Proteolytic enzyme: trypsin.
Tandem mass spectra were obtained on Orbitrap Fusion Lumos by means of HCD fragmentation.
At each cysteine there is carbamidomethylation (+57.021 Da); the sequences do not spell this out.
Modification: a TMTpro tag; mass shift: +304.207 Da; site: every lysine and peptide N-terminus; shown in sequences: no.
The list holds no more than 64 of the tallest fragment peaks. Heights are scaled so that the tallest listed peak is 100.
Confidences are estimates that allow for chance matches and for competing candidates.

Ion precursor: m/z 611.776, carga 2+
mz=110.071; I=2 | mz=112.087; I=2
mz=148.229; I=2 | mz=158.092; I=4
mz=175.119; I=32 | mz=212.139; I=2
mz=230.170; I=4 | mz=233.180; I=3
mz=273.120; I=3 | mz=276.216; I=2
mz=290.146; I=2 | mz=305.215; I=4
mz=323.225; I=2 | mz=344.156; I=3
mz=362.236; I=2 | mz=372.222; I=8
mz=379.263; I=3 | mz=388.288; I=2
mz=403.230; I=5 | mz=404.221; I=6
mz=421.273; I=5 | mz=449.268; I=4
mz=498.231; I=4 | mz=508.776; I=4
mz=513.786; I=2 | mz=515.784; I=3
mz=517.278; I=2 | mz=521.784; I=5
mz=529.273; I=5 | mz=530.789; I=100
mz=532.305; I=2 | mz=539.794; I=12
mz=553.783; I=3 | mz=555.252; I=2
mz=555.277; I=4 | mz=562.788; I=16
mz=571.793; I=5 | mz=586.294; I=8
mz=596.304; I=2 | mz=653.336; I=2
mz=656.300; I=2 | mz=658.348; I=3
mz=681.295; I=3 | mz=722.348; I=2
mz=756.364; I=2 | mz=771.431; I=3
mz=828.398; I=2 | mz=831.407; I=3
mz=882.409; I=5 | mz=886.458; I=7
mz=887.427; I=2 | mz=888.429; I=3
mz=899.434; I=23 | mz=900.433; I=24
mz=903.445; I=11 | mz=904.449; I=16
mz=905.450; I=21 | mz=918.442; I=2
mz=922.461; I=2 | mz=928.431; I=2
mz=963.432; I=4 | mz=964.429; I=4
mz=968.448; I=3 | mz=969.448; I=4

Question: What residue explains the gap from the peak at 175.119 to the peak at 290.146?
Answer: Between the peaks lies a gap of 115.027, matching aspartate (D), for which the residue mass is 115.027.

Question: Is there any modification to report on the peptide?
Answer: Yes, the peptide bears oxidation on M3 and phosphorylation on S5.

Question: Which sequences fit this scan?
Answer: GSM[+15.9949]GS[+79.9663]LDR [99%]

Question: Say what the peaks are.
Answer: 175.119 -> y1 +R | 290.146 -> y2 +D | 403.230 -> y3 +L | 362.236 -> b1 +G | 449.268 -> b2 +S | 596.304 -> b3 +M[+15.9949] | 158.092 -> y1-NH3 | 273.120 -> y2-NH3 | 529.273 -> y5-H3PO4 | 532.305 -> b3-CH4SO | 722.348 -> b5-H3PO4 | 421.273 -> a2 | 562.788 -> parent-H3PO4++ | 112.087 -> imm(R-NH3) | 305.215 -> cleaved tag

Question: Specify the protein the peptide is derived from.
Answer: Splicing regulator ARVCF (ARVCF, O00192), residues 331 to 338.

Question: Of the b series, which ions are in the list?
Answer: b1, b2 and b3.